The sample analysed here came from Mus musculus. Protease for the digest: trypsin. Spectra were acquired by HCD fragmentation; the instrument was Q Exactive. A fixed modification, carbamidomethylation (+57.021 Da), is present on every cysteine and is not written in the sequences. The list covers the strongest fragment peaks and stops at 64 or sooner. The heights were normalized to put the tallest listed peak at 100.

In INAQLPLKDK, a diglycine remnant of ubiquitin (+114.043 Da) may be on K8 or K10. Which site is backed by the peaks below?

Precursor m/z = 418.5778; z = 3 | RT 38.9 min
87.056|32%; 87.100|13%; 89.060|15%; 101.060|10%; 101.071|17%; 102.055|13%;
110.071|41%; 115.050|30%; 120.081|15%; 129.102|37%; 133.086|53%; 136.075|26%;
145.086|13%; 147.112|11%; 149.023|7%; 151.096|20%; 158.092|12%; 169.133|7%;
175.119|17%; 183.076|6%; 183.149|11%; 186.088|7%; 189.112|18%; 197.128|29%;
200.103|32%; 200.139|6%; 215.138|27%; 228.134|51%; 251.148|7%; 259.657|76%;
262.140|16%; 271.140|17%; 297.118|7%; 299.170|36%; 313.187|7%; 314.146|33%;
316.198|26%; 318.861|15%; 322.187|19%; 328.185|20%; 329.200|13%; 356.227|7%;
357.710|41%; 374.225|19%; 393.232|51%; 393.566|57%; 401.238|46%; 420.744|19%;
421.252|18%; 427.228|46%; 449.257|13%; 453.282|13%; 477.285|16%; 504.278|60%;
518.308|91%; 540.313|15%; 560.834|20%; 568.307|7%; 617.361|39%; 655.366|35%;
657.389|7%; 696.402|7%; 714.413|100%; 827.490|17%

The peptide is INAQLPLK[GG]DK; the site is K8. A modification at K8 accounts for y1+ at 147.112 and y2+ at 262.140, whereas one at K10 does not.

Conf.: 99%
Interpreted peaks: 147.112 = y1+; 262.140 = y2+; 504.278 = y3+; 617.361 = y4+; 714.413 = y5+; 357.710 = y5++; 827.490 = y6+; 228.134 = b2+; 299.170 = b3+; 427.228 = b4+; 540.313 = b5+; 129.102 = y1-H2O+; 696.402 = y5-H2O+; 200.139 = a2+; 313.187 = int AQL; 314.146 = int NAQ; 453.282 = int PLK[GG]; 568.307 = int PLK[GG]D; 87.056 = imm(N); 101.071 = imm(Q)